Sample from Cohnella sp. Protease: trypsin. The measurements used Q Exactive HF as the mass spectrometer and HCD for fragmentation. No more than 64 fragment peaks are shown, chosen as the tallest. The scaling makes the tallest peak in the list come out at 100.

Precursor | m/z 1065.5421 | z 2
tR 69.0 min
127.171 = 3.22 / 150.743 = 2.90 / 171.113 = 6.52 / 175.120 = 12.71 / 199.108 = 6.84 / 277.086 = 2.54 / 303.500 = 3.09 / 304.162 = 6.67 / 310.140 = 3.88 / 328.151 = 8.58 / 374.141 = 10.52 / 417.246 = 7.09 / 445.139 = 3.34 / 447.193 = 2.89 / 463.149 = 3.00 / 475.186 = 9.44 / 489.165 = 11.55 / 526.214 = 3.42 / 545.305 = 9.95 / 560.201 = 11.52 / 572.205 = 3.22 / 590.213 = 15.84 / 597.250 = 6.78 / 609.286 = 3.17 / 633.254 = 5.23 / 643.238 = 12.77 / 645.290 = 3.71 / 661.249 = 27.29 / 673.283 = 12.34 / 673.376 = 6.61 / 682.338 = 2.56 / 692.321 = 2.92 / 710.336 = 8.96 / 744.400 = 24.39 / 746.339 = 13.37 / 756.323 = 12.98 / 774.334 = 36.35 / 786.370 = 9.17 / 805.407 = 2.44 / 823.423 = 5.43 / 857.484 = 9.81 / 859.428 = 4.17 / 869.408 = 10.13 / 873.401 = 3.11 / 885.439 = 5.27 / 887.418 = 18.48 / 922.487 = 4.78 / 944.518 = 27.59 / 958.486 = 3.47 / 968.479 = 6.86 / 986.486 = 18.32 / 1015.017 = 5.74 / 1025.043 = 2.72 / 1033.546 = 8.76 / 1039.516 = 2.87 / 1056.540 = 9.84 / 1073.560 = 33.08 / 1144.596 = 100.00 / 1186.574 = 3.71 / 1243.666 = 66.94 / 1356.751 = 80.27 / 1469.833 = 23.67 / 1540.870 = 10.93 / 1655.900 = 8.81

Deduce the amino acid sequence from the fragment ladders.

Precursor record: m/z 1065.5421 | charge 2+ | neutral mass 2129.070 Da.

y series, read from the C-terminus, starting from water plus a proton (19.018):
y1 175.120: +156.102 = R
y2 304.162: +129.042 = E
y3 417.246: +113.084 = L/I
y4 545.305: +128.059 = Q
y6 744.400: +199.095 = perhaps A + Q (order unknown)
y7 857.484: +113.084 = L/I
y8 944.518: +87.034 = S
y9 1073.560: +129.042 = E
y10 1144.596: +71.036 = A
y11 1243.666: +99.070 = V
y12 1356.751: +113.085 = L/I
y13 1469.833: +113.082 = L/I
y14 1540.870: +71.037 = A
y15 1655.900: +115.030 = D
From the end of the y ladder to the whole peptide (MH+): 474.18 = a stretch of undetermined residues

b ions in order from the N-terminus, measured from a proton (1.007):
b2 199.108: +198.101 = perhaps P + T (order unknown)
b3 328.151: +129.043 = E
b4 475.186: +147.035 = M(+15.99)
b5 590.213: +115.027 = D
b6 661.249: +71.036 = A
b7 774.334: +113.085 = L/I
b8 887.418: +113.084 = L/I
b9 986.486: +99.068 = V
b11 1186.574: +200.088 = perhaps A + E (order unknown)

Partial sequence: (198.101 Da)EM[+15.9949]DALLVAESL(199.095 Da)QLER. L = Leu or Ile.

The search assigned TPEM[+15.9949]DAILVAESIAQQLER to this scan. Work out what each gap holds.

TP accounts for the 198.101 gap (calc. 198.100).
AQ accounts for the 199.095 gap (calc. 199.096).
Its calculated mass is 2129.067 Da, and the precursor gives 2129.070.

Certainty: 0.99
Peaks accounted for: 175.120 -> y1, 304.162 -> y2, 417.246 -> y3, 545.305 -> y4, 744.400 -> y6, 857.484 -> y7, 944.518 -> y8, 1073.560 -> y9, 1144.596 -> y10, 1243.666 -> y11, 1356.751 -> y12, 1469.833 -> y13, 1540.870 -> y14, 1655.900 -> y15, 1015.017 -> y18²⁺, 199.108 -> b2, 328.151 -> b3, 475.186 -> b4, 590.213 -> b5, 661.249 -> b6, 774.334 -> b7, 887.418 -> b8, 986.486 -> b9, 1186.574 -> b11, 310.140 -> b3-H2O, 526.214 -> b5-CH4SO, 572.205 -> b5-H2O, 597.250 -> b6-CH4SO, 643.238 -> b6-H2O, 710.336 -> b7-CH4SO, 756.323 -> b7-H2O, 823.423 -> b8-CH4SO, 869.408 -> b8-H2O, 922.487 -> b9-CH4SO, 968.479 -> b9-H2O, 1039.516 -> b10-H2O, 171.113 -> a2, 447.193 -> a4, 633.254 -> a6, 746.339 -> a7, 859.428 -> a8, 958.486 -> a9, 1033.546 -> p-CH4SO²⁺, 1056.540 -> p-H2O²⁺, 277.086 -> internal EM[+15.9949], 374.141 -> internal PEM[+15.9949], 463.149 -> internal EM[+15.9949]DA, 489.165 -> internal PEM[+15.9949]D, 560.201 -> internal PEM[+15.9949]DA, 673.283 -> internal PEM[+15.9949]DAI